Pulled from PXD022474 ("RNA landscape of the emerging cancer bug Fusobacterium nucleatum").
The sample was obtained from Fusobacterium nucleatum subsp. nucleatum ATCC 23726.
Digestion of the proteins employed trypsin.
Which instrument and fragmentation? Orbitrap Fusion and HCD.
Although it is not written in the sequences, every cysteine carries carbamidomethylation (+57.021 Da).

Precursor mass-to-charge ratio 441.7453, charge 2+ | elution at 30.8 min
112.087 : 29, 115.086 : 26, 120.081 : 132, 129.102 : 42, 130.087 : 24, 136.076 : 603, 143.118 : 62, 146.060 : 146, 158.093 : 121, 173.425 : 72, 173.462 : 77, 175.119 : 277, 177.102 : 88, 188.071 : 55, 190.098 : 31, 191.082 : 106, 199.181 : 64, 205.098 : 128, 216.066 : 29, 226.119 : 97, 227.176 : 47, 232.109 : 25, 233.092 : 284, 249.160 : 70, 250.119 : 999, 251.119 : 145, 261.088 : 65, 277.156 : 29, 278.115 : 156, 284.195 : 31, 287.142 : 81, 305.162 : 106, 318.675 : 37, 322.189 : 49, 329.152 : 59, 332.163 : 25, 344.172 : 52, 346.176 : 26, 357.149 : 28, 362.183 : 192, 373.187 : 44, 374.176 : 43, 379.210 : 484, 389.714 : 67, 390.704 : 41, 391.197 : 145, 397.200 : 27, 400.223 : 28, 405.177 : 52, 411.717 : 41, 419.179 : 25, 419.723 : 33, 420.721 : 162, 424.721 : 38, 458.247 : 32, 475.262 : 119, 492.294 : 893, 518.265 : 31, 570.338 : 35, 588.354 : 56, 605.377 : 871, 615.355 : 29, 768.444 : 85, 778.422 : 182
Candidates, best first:
1. NYLLGFR, almost certain, 99%
Modified residues: none; Chemical formula: C42H63N11O10; Theoretical neutral mass: 881.4759 Da; Precursor mass error: +0.1 ppm; Intensity explained: 72%; Bond coverage: 6 of 6; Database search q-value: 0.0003; Observed mass: 881.476 Da; Order not shown by the fragments: none
Identified fragments: y1 at 175.12, y2 at 322.19, y3 at 379.21, y4 at 492.29, y5 at 605.38, y6 at 768.44, b2 at 278.12, b3 at 391.20, y1-NH3 at 158.09, y2-NH3 at 305.16, y3-NH3 at 362.18, y4-NH3 at 475.26, y5-NH3 at 588.35, b2-NH3 at 261.09, b3-H2O at 373.19, b3-NH3 at 374.18, a2 at 250.12, int GF-CO at 177.10, int LL-CO at 199.18, int GF at 205.10, int LL at 227.18, int YL-CO at 249.16, int YL at 277.16, int LLG at 284.20, imm. R-NH3 at 112.09, imm. F at 120.08, imm. Y at 136.08